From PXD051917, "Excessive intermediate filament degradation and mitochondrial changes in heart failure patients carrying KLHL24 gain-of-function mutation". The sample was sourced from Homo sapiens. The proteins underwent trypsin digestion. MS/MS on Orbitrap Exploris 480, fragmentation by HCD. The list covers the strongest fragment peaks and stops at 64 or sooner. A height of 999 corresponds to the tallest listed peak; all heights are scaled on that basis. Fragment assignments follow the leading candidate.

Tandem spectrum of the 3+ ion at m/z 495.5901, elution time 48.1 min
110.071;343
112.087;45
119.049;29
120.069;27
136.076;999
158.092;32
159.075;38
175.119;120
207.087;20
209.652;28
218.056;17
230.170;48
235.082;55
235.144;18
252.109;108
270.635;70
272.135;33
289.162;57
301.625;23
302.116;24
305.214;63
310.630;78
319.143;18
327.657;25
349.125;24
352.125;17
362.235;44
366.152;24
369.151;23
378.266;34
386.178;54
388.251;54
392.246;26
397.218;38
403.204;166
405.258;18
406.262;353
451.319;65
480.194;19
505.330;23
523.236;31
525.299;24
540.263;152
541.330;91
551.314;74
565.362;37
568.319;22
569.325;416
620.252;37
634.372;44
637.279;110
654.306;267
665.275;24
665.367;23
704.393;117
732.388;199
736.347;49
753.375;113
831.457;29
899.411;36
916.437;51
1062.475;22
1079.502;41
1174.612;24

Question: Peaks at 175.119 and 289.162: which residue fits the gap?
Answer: For a gap of 114.043, the match is asparagine (N), with residue mass 114.043.

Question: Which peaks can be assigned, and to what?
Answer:
175.12,y1
289.16,y2
403.20,y3
540.26,y4
270.64,y4++
654.31,y5
327.66,y5++
753.38,y6
916.44,y7
1079.50,y8
406.26,b1
569.33,b2
732.39,b3
831.46,b4
158.09,y1-NH3
272.14,y2-NH3
386.18,y3-NH3
523.24,y4-NH3
637.28,y5-NH3
319.14,y5-NH3++
736.35,y6-NH3
899.41,y7-NH3
1062.48,y8-NH3
551.31,b2-H2O
378.27,a1
541.33,a2
704.39,a3
252.11,internal NH
366.15,internal NHN
480.19,internal NHNN
110.07,imm(H)
112.09,imm(R-NH3)
136.08,imm(Y)
305.21,cleaved tag

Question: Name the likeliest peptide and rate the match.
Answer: (tmtpro)-TYYVNHNNR (prob. 99%)

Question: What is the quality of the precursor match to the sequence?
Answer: theoretical_mz=495.5904; error=-0.5 ppm.

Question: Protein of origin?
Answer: E3 ubiquitin-protein ligase NEDD4-like (NEDD4L, Q96PU5), residues 209 to 217.

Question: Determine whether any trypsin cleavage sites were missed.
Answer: None were missed.